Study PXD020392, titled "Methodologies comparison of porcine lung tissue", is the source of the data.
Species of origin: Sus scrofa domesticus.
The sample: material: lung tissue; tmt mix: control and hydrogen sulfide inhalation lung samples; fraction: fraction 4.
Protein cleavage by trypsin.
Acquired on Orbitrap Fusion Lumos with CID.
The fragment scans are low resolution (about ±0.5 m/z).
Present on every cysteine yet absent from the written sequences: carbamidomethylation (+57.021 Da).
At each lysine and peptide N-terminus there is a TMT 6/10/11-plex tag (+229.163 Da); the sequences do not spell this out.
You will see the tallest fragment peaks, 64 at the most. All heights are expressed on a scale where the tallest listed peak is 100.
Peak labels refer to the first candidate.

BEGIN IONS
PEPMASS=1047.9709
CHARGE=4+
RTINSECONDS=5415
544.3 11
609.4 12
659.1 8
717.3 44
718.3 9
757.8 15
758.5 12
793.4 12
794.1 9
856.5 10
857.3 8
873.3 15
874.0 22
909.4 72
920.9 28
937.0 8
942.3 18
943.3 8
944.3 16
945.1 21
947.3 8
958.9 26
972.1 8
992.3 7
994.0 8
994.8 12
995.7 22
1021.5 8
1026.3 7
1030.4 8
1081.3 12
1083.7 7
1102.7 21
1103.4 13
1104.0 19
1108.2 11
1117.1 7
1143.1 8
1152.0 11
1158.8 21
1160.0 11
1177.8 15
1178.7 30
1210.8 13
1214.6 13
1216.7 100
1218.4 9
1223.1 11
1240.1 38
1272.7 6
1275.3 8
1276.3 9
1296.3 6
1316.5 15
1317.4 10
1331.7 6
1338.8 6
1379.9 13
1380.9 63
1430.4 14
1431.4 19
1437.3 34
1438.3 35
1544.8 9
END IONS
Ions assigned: 757.8 y14++, 793.4 y15++, 944.3 y18++, 994.8 y19++, 1275.3 y24++, 1331.7 y25++, 1379.9 y26++, 1437.3 y27++, 717.3 b4+, 942.3 b7+, 1316.5 b10+, 856.5 b14++, 1152.0 b19++, 609.4 y11++ or b9++, 1430.4 b25++ or b11+, 718.3 b4+ iso1, 943.3 b7+ iso1, 1317.4 b10+ iso1
Match: EDQDPGACDVNPLACLSETAACAPSLPAFSHGGFFHN
Reliability: probable, 90%
Theoretical neutral mass: 4187.8615 Da; Mass error: -1.7 ppm; Backbone bonds with an ion: 11 of 36; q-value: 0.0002; Neutral mass: 4187.854 Da; Order taken from the database: E1-D4, P5-A7, C8-V10, C15-E18, A20-C22, P24-N37